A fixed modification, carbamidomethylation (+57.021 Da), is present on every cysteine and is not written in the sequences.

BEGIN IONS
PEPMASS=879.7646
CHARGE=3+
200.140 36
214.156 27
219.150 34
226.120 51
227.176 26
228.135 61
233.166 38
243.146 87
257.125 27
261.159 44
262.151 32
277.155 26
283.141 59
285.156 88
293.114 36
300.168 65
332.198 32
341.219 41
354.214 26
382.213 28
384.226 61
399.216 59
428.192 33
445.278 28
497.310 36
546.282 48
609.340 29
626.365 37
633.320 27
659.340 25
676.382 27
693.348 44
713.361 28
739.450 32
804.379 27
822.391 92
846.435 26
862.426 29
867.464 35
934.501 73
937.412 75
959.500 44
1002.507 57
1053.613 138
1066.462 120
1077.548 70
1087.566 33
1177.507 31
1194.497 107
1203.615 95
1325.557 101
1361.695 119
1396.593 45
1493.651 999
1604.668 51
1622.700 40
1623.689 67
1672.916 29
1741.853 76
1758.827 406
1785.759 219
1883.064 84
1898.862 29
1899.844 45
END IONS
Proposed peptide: AK[Carbamyl]GVQVIIYEPAMQEDEFFHSR
P(correct): 0.85
Alternative assignments: [Carbamyl]-AKGVQVIIYEPAMQEDEFFHSR - 0.05
Positional isomers that this scan does not fully resolve.
Modified residues: carbamylation on K2 | Molecular formula: C118H177N31O36S | Monoisotopic mass: 2636.2693 Da | Matched intensity: 59% | Cleavages seen: 16 of 21 | Measured neutral mass: 2636.272 Da
Assignments, taking the likeliest candidate: 262.151 [y2], 399.216 [y3], 546.282 [y4], 693.348 [y5], 822.391 [y6], 937.412 [y7], 1066.462 [y8], 1325.557 [y10], 1396.593 [y11], 1493.651 [y12], 1622.700 [y13], 1785.759 [y14], 1898.862 [y15], 243.146 [b2], 300.168 [b3], 626.365 [b6], 739.450 [b7], 804.379 [y6-H2O], 1177.507 [y9-NH3], 1604.668 [y13-H2O], 226.120 [b2-NH3], 283.141 [b3-NH3], 382.213 [b4-NH3], 609.340 [b6-NH3], 200.140 [internal-VQ-CO], 227.176 [internal-II], 228.135 [internal-VQ], 277.155 [internal-IY], 285.156 [internal-GVQ], 293.114 [internal-YE], 341.219 [internal-QVI], 384.226 [internal-GVQV]

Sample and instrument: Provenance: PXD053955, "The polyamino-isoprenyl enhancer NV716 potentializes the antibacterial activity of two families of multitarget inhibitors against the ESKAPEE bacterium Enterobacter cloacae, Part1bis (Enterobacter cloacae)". Organism: Enterobacter cloacae. The peptides come from proteins digested with trypsin. Data were collected on Q Exactive Plus. The software merged each recognised isotope cluster into one peak at charge 1.